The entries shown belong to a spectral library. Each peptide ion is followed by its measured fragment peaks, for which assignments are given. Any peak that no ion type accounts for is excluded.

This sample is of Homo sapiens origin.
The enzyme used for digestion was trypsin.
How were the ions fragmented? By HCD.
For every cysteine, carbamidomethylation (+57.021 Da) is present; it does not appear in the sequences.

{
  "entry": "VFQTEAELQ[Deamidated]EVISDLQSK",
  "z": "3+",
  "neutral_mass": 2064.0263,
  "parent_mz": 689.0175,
  "peak_mz": [147.113,201.123,213.086,215.139,219.150,229.118,231.097,234.144,241.081,242.150,243.133,259.093,276.133,362.201,372.177,475.287,590.313,676.328,677.345,787.359,790.430,805.369,889.499,900.440,901.439,918.449,1047.505,1147.581,1176.546],
  "int": [14,16,9,15,15,12,10,13,9,8,18,13,9,13,10,20,23,12,100,8,81,23,29,9,9,16,15,12,14],
  "assignment": ["y_1","int IS","int TE-H2O","int EL-CO","a_2","int EV","int TE","y_2","int Q[Deamidated]E-H2O","int LQ","int EL","int Q[Deamidated]E","int FQ","y_3","int ELQ[Deamidated]","y_4","y_5","b_6","y_6","b_7-H2O","y_7","b_7","y_8","b_8-H2O","b_8-H2O M+1","b_8","b_9","y_10","b_10"]
}
Certainty: very strong, 98%

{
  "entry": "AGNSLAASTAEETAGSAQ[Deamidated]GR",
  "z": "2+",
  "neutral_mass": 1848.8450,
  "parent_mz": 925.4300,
  "peak_mz": [101.071,143.082,159.076,175.119,201.124,232.140,243.109,312.130,330.140,425.213,426.199,443.228,496.250,497.234,576.274,647.314,748.352,877.397,1006.438,1077.486,1178.534,1247.547,1265.561,1336.593,1407.634,1520.705],
  "int": [10,8,7,40,16,33,23,30,27,21,16,8,17,32,20,7,22,35,44,57,50,7,100,78,82,9],
  "assignment": ["a_2","int AA","int AS","y_1","int SL","y_2","b_3","b_4-H2O","b_4","b_5-H2O","b_5-NH3","b_5","b_6-H2O","b_6-NH3","y_6","y_7","y_8","y_9","y_10","y_11","y_12","y_13-H2O","y_13","y_14","y_15","y_16"]
}
Certainty: very strong, 99%

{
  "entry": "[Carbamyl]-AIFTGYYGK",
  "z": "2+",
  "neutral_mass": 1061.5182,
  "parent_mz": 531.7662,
  "peak_mz": [115.050,120.080,129.102,130.086,136.075,147.112,186.123,187.108,193.097,200.139,204.134,221.091,221.128,228.133,231.112,233.164,249.123,261.159,288.133,299.138,304.128,306.144,322.139,327.133,367.196,375.202,384.154,469.206,485.201,587.280,670.318,688.328,817.387,835.396,948.470],
  "int": [18,71,26,7,59,17,13,5,7,8,84,6,15,48,6,15,22,6,22,8,4,9,31,3,100,8,10,13,8,59,5,68,32,76,6],
  "assignment": ["b_1","imm. F","y_1-H2O","y_1-NH3","imm. Y","y_1","y_2-H2O","y_2-NH3","int GY-CO","a_2","y_2","int GY","int FT-CO","b_2","int FT-H2O","int IF-CO","int FT","int IF","int FTG-H2O","int YY-CO","int TGY-H2O","int FTG","int TGY","int YY","y_3","b_3","int GYY","int FTGY","int TGYY","y_5","y_6-H2O","y_6","y_7-H2O","y_7","y_8"]
}
Certainty: very strong, 99%